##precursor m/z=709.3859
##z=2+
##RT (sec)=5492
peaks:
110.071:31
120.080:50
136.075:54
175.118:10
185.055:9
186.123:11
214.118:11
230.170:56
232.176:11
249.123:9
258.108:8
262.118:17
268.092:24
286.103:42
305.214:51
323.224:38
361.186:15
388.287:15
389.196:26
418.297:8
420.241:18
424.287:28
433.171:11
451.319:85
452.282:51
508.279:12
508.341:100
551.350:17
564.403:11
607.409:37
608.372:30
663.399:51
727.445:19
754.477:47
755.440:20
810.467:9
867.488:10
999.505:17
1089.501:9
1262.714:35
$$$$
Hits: {"DSTFNVFVGK[TMTpro]": "90%"}
Modifications: a TMTpro tag on K10; Molecular formula: C59[13C]7H101N13[15N]2O19; Theoretical neutral mass: 1416.7574 Da; Precursor mass error: -0.1 ppm; Share of listed intensity explained: 40%; Backbone bonds with an ion: 4 of 9; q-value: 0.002; Source protein: Peptidyl-prolyl cis-trans isomerase FKBP9 (Fkbp9, Q9Z247); Location: 78-87; Species: Mus musculus; Order taken from the database: D1-V6
Peaks accounted for:
ion	m/z
y2	508.34
y1	451.32
tag ion	305.21
F immonium	120.08
y4	754.48
b3-H2O	286.10
y3	607.41
internal-FNV	361.19
b4-H2O	433.17
b2-H2O	185.06

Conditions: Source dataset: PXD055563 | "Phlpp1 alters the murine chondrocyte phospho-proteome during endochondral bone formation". The sample originates from Mus musculus. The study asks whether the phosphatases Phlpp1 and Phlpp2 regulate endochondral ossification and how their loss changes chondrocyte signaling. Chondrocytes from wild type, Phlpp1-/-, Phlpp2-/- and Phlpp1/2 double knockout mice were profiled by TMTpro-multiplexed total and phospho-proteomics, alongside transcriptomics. Sample conditions: material: chondrocytes; extract: total protein (unenriched); fraction: 05. Digestion protease: trypsin. Analysis was carried out on Orbitrap Fusion Lumos.